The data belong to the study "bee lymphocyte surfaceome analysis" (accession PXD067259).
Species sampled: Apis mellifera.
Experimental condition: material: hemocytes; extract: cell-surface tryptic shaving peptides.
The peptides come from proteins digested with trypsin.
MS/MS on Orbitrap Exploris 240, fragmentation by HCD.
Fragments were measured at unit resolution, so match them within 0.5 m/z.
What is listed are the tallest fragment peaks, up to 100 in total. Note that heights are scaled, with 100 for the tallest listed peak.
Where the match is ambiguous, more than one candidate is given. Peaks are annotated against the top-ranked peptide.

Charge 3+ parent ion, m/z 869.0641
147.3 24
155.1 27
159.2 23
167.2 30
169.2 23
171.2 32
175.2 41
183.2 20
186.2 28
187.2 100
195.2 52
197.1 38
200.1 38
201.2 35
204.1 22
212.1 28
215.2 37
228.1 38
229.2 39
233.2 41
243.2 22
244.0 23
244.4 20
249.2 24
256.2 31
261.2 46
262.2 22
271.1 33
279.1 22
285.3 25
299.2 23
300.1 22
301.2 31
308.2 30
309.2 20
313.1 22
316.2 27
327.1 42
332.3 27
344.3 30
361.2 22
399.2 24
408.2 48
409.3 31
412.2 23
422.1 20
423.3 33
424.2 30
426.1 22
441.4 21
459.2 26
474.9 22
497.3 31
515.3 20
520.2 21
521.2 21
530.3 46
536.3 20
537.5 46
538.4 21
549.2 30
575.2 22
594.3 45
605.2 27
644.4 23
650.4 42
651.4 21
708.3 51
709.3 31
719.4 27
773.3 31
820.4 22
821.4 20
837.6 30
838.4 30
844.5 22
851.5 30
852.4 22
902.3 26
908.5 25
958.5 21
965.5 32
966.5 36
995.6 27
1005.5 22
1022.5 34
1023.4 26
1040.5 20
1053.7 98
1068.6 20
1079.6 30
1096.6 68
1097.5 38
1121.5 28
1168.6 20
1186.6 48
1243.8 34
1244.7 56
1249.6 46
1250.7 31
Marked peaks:
147.3 → y1
167.2 → a2
195.2 → b2
212.1 → b4^2+
243.2 → y2-H2O
261.2 → y2
308.2 → b3
408.2 → y3
423.3 → b4
520.2 → b5-NH3 or y4-NH3
594.3 → y5
650.4 → b6
651.4 → b6 13C
708.3 → y6
719.4 → b7-H2O
820.4 → y7-NH3
851.5 → b8
908.5 → y8
965.5 → b9
1022.5 → y9
1023.4 → y9 13C
1068.6 → a10
1096.6 → b10
1097.5 → b10 13C
1121.5 → y10
1249.6 → y12
1250.7 → y12 13C
Match: GHLDNISNNMFIGAVNAENGEM[+15.9949]NK (confidence 0.99)
Formula: C107H169N33O39S2; Precursor error: +0.3 ppm; Intensity explained: 30%; Bond coverage: 16 of 23; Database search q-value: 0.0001; Observed mass: 2604.170 Da